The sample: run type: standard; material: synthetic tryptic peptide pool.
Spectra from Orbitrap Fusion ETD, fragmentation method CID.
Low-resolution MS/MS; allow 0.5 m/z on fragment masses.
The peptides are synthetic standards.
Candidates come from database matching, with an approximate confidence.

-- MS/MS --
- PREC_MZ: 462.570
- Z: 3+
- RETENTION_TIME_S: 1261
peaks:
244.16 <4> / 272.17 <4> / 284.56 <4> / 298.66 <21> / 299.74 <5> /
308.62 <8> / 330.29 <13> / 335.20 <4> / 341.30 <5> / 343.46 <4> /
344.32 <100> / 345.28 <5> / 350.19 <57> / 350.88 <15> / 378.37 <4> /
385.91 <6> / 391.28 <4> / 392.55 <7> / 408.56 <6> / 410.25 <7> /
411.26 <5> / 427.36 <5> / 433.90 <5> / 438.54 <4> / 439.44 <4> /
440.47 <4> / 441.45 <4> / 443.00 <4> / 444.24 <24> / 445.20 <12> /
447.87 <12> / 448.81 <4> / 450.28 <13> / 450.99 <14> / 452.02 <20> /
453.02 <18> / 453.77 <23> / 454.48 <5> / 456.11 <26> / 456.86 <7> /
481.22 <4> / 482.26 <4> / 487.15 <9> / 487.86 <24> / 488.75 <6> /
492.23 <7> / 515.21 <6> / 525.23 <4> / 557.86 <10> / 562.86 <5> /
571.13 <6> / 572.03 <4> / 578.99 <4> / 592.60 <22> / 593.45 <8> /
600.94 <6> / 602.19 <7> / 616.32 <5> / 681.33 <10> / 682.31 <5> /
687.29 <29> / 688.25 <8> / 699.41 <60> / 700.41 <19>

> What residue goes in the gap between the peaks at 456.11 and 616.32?
Delta = 160.21; match: cysteine (C) with carbamidomethylation (residue mass 160.03).

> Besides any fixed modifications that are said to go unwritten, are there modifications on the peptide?
Yes, record carbamidomethylation on C5.

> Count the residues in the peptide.
13 residues in total.

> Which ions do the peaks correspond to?
b2: 272.17
b5++: 308.62
b6++: 344.32
y7++: 350.19
y4: 444.24
b4: 456.11
y11++: 557.86
b5: 616.32
b6: 687.29
b6 isotope: 688.25
y7: 699.41
y7 isotope: 700.41

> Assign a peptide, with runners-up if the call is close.
DRPSC[+57.0215]APSASIPK
Confidence: 0.99

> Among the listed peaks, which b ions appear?
b2, b4, b5 and b6.

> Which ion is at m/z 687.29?
m/z 687.29 represents b6, namely the first 6 residues (DRPSCA), charge 1+.

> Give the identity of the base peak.
The peak at m/z 344.32 is the ion b6++, which here means the first 6 residues (DRPSCA), charge 2+.